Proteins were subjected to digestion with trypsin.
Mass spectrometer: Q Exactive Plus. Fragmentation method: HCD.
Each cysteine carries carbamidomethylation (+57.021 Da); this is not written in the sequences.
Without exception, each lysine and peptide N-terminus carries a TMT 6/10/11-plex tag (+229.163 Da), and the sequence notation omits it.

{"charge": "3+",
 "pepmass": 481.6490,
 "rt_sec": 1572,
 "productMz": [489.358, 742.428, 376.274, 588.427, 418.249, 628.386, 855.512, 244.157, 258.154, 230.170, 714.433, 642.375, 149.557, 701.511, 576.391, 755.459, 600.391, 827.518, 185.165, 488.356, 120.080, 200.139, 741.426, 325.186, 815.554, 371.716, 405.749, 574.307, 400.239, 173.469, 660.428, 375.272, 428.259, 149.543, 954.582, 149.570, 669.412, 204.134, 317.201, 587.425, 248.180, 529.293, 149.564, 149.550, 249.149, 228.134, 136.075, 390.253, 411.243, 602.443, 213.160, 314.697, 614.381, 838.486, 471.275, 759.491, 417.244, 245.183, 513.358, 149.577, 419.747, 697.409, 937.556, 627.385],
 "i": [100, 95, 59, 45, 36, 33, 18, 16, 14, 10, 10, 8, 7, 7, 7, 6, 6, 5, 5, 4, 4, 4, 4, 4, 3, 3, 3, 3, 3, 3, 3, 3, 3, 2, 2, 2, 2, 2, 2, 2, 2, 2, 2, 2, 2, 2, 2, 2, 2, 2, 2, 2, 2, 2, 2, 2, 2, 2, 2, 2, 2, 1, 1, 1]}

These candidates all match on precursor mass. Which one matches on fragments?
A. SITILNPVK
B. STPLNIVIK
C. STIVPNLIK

The answer is B, STPLNIVIK. Matches among the b and y ions: 2 for A, 12 for B and 8 for C.

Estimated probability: 0.99
Fragment matches:
489.358: y2+
742.428: b5+
376.274: y1+
588.427: y3+
418.249: b2+
628.386: b4+
855.512: b6+
230.170: tag ion
714.433: a5+
701.511: y4+
600.391: a4+
827.518: a6+
185.165: internal IV-CO
200.139: internal LN-CO
325.186: internal PLN
815.554: y5+
400.239: b2-H2O+
954.582: b7+
317.201: b1+
228.134: internal LN
390.253: a2+
213.160: internal IV
838.486: b6-NH3+
245.183: y2++
937.556: b7-NH3+
Another precursor seems to contribute: QGGGLLISIK/3 at m/z 481.98, with b4+ 529.293, y3+ 576.391, b5+ 642.375, b6+ 755.459